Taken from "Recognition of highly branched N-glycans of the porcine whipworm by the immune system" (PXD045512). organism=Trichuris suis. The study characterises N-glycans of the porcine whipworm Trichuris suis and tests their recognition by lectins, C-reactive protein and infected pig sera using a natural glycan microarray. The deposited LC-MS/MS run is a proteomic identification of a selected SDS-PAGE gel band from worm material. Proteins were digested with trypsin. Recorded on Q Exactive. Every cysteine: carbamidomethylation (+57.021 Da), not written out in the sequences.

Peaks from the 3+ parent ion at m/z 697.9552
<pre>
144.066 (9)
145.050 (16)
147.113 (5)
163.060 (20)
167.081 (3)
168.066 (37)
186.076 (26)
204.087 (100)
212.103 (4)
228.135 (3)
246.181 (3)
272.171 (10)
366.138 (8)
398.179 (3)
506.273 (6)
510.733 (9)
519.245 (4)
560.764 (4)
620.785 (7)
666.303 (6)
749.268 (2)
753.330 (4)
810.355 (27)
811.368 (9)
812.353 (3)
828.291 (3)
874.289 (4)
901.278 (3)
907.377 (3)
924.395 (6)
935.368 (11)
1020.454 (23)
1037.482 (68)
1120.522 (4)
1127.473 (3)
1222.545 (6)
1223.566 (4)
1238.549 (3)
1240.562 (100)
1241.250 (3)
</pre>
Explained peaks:
144.066 HexNAc fragment
168.066 HexNAc-2H2O
186.076 HexNAc-H2O
204.087 HexNAc
228.135 b2
272.171 y2
366.138 HexHexNAc
506.273 y4
519.245 Y0(2+)
620.785 Y1(2+)
666.303 y5
753.330 y6
810.355 y7
907.377 y8-NH3
924.395 y8
1037.482 Y0
1240.562 Y1
Ranking: {"IN(HexNAc2Hex4)GSCSFPR": "90%"}
Modified residues: an N-glycan of composition HexNAc2Hex4 on N2
Molecular formula: C83H134N16O44S
Calculated mass: 2090.8461 Da
Measured neutral mass: 2090.844 Da
Residues whose order the peaks leave open: S6-F7, P8-R9